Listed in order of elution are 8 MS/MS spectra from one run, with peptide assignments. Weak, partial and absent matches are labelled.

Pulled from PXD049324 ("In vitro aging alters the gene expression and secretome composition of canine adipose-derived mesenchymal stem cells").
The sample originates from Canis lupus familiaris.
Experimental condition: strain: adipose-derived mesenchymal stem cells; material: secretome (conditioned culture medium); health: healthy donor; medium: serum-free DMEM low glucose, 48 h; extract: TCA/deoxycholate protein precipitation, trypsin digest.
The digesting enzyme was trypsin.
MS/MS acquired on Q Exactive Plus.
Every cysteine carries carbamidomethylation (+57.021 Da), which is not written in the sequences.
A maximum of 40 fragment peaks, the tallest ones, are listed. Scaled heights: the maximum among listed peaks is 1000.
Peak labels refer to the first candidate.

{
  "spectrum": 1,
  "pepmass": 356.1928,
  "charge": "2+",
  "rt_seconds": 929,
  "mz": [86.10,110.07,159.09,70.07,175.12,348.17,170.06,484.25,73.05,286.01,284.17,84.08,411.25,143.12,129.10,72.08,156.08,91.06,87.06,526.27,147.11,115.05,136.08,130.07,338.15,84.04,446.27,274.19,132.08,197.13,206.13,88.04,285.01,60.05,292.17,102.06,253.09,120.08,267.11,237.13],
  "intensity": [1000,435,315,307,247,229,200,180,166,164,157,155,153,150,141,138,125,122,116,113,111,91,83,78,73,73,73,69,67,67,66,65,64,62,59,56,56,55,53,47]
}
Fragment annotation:
| m/z | ion |
|---|---|
| 84.04 | imm(E-H2O) |
| 84.08 | imm(K-NH3) |
| 86.10 | imm(L/I) |
| 87.06 | a2 |
| 102.06 | imm(E) |
| 110.07 | imm(H) |
| 115.05 | b2 |
| 129.10 | y1-H2O |
| 147.11 | y1 |
| 284.17 | y2 |
| 338.15 | int. AEH |
| 484.25 | y4 |
Sequences that fit:
1. GGLAEHK	40%

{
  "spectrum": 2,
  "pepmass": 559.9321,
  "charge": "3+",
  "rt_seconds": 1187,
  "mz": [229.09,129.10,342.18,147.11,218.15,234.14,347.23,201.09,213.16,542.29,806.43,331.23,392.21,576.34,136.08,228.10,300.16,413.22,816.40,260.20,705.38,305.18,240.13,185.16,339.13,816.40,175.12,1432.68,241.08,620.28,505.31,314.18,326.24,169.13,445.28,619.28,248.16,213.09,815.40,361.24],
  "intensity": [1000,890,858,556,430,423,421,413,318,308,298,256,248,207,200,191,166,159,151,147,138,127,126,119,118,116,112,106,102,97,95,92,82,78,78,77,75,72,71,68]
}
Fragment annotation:
| m/z | ion |
|---|---|
| 129.10 | y1-H2O |
| 147.11 | y1 |
| 201.09 | a2 |
| 218.15 | y2 |
| 305.18 | y3 |
| 339.13 | b3-H2O |
| 392.21 | y4 |
| 576.34 | y6 |
| 705.38 | y7 |
| 806.43 | y8 |
| 1432.68 | y13-NH3 |
Sequences that fit:
1. (+26)-DSQEEEKTEALSSAK	85%

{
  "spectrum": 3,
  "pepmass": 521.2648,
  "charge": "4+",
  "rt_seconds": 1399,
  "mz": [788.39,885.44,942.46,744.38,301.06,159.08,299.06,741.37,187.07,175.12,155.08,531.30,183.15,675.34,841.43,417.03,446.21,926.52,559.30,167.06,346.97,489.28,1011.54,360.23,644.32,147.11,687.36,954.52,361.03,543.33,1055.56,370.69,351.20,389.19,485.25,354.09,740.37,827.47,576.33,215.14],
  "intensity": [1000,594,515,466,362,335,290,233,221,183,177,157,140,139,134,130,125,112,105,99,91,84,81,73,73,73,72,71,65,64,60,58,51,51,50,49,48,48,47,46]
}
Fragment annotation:
| m/z | ion |
|---|---|
| 155.08 | int. PG |
| 159.08 | a2 |
| 175.12 | y1 |
| 187.07 | b2 |
| 360.23 | y3 |
| 389.19 | int. PGPH |
| 446.21 | int. PGPHG |
| 489.28 | y4 |
| 559.30 | int. PGPHGI |
| 675.34 | y6 |
| 788.39 | y7 |
| 885.44 | y8 |
| 942.46 | y9 |
| 1055.56 | y10 |
Sequences that fit:
1. GEPGPHGIQGPIGPP(ox)GEEGKR	40%

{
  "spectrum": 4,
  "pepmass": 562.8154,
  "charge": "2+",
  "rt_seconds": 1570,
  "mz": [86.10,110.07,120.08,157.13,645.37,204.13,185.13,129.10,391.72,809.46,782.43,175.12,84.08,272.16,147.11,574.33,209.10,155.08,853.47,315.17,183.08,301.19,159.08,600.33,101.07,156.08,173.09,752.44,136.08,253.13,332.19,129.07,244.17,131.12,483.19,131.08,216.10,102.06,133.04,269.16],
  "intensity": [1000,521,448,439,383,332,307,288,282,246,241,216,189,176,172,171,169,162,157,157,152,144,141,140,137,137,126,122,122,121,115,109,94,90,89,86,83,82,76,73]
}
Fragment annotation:
| m/z | ion |
|---|---|
| 86.10 | imm(L/I) |
| 101.07 | imm(Q) |
| 110.07 | imm(H) |
| 131.08 | a2 |
| 157.13 | int. AL-CO |
| 159.08 | b2 |
| 175.12 | y1 |
| 185.13 | int. AL |
| 209.10 | int. AH |
| 216.10 | int. QS |
| 244.17 | a3 |
| 272.16 | b3 |
| 391.72 | y7^2+ |
| 574.33 | y5 |
| 645.37 | y6 |
| 782.43 | y7 |
| 853.47 | y8 |
Sequences that fit:
1. SALAHALQSAR	90%

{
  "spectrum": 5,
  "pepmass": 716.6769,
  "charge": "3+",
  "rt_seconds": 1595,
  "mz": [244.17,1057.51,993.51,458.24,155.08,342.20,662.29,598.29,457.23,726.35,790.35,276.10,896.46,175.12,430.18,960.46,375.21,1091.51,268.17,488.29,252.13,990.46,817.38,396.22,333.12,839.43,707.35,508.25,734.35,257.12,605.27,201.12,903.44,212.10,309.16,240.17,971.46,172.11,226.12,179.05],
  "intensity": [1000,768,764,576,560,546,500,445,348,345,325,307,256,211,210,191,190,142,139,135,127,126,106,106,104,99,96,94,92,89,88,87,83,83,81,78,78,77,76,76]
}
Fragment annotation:
| m/z | ion |
|---|---|
| 172.11 | a3 |
| 175.12 | y1 |
| 226.12 | int. AGP |
| 252.13 | int. GPP |
| 257.12 | b4 |
| 268.17 | int. PGL |
| 309.16 | int. GPPG |
| 333.12 | int. QGM(ox) |
| 396.22 | int. PGLQ |
| 430.18 | int. QGM(ox)P |
| 458.24 | y4 |
| 508.25 | b7 |
| 598.29 | y6-CH4SO |
| 605.27 | y5 |
| 662.29 | y6 |
| 726.35 | y7-CH4SO |
| 790.35 | y7 |
| 839.43 | y8-CH4SO |
| 896.46 | y9-CH4SO |
| 903.44 | y8 |
| 960.46 | y9 |
| 990.46 | b13 |
| 993.51 | y10-CH4SO |
| 1057.51 | y10 |
| 1091.51 | b14 |
Sequences that fit:
1. GAAGPPGPP(ox)GSAGTPGLQGM(ox)PGER	35%

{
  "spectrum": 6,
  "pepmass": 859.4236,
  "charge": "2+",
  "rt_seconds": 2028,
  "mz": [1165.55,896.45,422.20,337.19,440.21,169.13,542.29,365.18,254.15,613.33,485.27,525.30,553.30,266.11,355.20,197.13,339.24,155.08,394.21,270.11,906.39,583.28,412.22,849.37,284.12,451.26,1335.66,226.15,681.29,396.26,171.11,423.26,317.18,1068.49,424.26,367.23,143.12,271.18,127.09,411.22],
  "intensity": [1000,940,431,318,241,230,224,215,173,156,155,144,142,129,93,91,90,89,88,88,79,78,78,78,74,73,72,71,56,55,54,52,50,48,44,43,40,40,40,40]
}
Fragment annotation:
| m/z | ion |
|---|---|
| 127.09 | int. GP-CO |
| 143.12 | int. GI-CO |
| 155.08 | int. GP |
| 169.13 | int. PV-CO |
| 171.11 | int. GI |
| 197.13 | int. PV |
| 254.15 | int. GPV |
| 266.11 | b3-H2O |
| 270.11 | int. PGD |
| 284.12 | b3 |
| 317.18 | y3 |
| 365.18 | b4-H2O |
| 367.23 | int. PVGI |
| 412.22 | a5 |
| 422.20 | b5-H2O |
| 440.21 | b5 |
| 485.27 | y5 |
| 525.30 | a6 |
| 542.29 | y6 |
| 553.30 | b6 |
| 583.28 | y13^2+ |
| 613.33 | y7 |
| 896.45 | y10 |
| 1068.49 | y12 |
| 1165.55 | y13 |
| 1335.66 | y15 |
Sequences that fit:
1. EGPVGIPGDPGEAGPAGP(ox)K	45%
2. EGPVGIPGDPGEAGP(ox)AGPK	20%
These differ only in where the modification sits.

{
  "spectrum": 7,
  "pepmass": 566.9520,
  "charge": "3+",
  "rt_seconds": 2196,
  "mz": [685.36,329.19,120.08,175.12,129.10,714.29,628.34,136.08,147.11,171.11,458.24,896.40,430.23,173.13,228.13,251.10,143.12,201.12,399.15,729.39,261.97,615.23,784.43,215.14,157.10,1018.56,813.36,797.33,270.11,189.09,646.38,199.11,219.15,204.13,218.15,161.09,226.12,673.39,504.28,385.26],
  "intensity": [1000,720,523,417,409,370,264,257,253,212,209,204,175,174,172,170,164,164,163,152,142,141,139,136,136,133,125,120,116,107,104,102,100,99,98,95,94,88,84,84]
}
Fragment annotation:
| m/z | ion |
|---|---|
| 129.10 | int. VG-CO |
| 143.12 | int. GL-CO |
| 157.10 | int. VG |
| 171.11 | int. GL |
| 173.13 | int. VT-CO |
| 175.12 | y1 |
| 201.12 | int. VT |
| 228.13 | int. GGL |
| 270.11 | int. PGD |
| 329.19 | y3 |
| 399.15 | int. PGDE |
| 458.24 | y4 |
| 615.23 | int. PGDESE |
| 628.34 | y6 |
| 685.36 | y7 |
| 714.29 | b7 |
| 784.43 | y8 |
| 813.36 | b8 |
| 896.40 | b9-H2O |
Sequences that fit:
1. VPGDESEVTVGGLEPGR via the M+1 peak	99%

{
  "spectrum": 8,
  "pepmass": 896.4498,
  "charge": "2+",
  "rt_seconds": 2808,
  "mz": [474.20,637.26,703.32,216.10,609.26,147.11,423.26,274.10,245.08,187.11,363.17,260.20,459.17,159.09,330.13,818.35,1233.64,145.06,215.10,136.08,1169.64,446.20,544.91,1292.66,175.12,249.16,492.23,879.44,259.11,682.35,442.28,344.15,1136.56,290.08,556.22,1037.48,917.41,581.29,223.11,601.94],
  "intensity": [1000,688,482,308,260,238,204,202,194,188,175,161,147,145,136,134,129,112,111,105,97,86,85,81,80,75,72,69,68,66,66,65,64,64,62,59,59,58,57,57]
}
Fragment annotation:
| m/z | ion |
|---|---|
| 147.11 | y1 |
| 187.11 | a2 |
| 215.10 | b2 |
| 330.13 | b3 |
| 363.17 | y3-H2O |
| 459.17 | b4 |
| 581.29 | y5 |
| 682.35 | y6 |
Sequences that fit:
1. DVDEVSTLLHTSIM(ox)SK via the M+1 peak	85%